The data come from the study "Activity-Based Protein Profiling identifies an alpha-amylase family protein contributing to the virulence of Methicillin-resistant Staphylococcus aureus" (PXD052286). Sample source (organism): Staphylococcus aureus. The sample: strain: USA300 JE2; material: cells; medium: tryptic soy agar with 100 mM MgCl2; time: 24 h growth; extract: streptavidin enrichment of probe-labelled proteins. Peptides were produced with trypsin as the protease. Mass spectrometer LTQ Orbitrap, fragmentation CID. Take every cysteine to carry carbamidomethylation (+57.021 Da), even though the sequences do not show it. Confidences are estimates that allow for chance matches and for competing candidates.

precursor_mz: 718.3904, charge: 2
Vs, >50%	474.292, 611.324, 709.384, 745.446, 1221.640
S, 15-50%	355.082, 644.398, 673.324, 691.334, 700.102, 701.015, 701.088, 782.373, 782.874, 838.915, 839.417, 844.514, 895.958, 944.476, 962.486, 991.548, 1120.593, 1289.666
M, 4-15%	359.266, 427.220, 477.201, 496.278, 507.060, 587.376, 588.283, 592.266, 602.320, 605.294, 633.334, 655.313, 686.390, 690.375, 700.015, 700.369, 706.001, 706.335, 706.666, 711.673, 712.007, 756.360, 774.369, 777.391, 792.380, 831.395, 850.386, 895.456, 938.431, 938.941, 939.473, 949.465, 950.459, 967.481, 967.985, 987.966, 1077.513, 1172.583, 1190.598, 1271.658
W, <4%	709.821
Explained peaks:
* 359.266 = y3+ +IVK
* 474.292 = y4+ +D
* 587.376 = y5+ +I
* 644.398 = y6+ +G
* 745.446 = y7+ +T
* 844.514 = y8+ +V
* 991.548 = y9+ +M[Oxidation]
* 496.278 = y9++
* 1120.593 = y10+ +E
* 1221.640 = y11+ +T
* 611.324 = y11++
* 592.266 = b5+
* 691.334 = b6+ +V
* 792.380 = b7+ +T
* 962.486 = b9+ +GI
* 1077.513 = b10+ +D
* 1190.598 = b11+ +I
* 1289.666 = b12+ +V
* 602.320 = y11-H2O++
* 427.220 = b4-H2O+
* 673.324 = b6-H2O+
* 774.369 = b7-H2O+
* 831.395 = b8-H2O+
* 944.476 = b9-H2O+
* 1172.583 = b11-H2O+
* 1271.658 = b12-H2O+
* 686.390 = parent-CH4SO++
* 709.384 = parent-H2O++
* 477.201 = internal TEM[Oxidation]V
Candidate peptides: {"TITEM[Oxidation]VTGIDIVK": "high"}
PTMs: oxidation on M5 | Mass error: +1.6 ppm | Matched intensity: 65% | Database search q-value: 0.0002 | Protein match: Pyruvate carboxylase (pycA, A0A0H3JRU9) | Residues: 300-312 | Organism: Staphylococcus aureus | Specificity: one end was not made by the enzyme